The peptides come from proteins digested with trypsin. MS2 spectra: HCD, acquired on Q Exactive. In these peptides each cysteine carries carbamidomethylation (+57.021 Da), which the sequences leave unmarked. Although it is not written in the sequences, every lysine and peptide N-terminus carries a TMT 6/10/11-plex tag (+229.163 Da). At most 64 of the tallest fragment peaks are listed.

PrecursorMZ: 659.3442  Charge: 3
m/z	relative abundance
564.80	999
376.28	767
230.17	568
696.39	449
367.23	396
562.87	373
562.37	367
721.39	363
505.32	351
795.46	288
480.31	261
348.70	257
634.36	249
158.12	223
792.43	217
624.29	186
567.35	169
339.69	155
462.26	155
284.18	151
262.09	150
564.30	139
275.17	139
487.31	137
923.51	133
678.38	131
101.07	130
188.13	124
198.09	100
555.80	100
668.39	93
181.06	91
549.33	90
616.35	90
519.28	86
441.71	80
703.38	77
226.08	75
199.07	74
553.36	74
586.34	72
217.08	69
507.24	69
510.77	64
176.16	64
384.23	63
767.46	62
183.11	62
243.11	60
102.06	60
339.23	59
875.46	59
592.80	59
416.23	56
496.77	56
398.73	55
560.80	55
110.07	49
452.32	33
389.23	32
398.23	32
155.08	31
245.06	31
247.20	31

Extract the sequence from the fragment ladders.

The 3+ precursor ion, m/z 659.3442, has neutral mass 1975.011 Da.

y series (read from the C-terminus; start 19.018, water plus a proton):
y1 376.28: +357.26 = K(+229.16)
y2 505.32: +129.04 = E
y3 634.36: +129.04 = E
y4 721.39: +87.03 = S
y5 792.43: +71.04 = A
The whole peptide (MH+) lies 1183.59 above the last y ion, matching a stretch that the mass alone does not identify

From a start of one proton (1.007), the b ions read from the N-terminal end:
b1 367.23: +366.22 = H with the terminal +229.16
b2 480.31: +113.08 = L/I
b3 567.35: +87.04 = S
b4 696.39: +129.04 = E
b5 795.46: +99.07 = V
b6 923.51: +128.05 = Q

b 923.51 plus y 792.43 differs from the neutral mass plus two protons by 261.09 = a gap that fits C(+57.02) + T, or M(+15.99) + N (order open)

Result: HLSEVQ{261.09}ASEEK, incomplete where a mass is shown. Each L may be isoleucine.

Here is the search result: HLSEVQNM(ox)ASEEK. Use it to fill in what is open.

261.09 = NM(ox) (calculated 261.078)
Calculated mass 1975.009 Da; observed 1975.011 Da.

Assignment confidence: very strong, 99%
Fragment ions:
101.07 imm(Q)
102.06 imm(E)
110.07 imm(H)
199.07 int SE-H2O
217.08 int SE
230.17 whole tag
243.11 int QN
262.09 int NM(ox)
275.17 b3-H2O++
284.18 b3++
339.23 a1+
339.69 b4-H2O++
348.70 b4++
367.23 b1+
376.28 y1+
389.23 b5-H2O++
398.23 b5++
452.32 a2+
462.26 b6++
480.31 b2+
487.31 y2-H2O+
505.32 y2+
510.77 b7-NH3++
519.28 b7++
549.33 b3-H2O+
567.35 b3+
592.80 b8++
616.35 y3-H2O+
634.36 y3+
668.39 a4+
678.38 b4-H2O+
696.39 b4+
703.38 y4-H2O+
721.39 y4+
767.46 a5+
792.43 y5+
795.46 b5+
875.46 y6-CH4SO+
923.51 b6+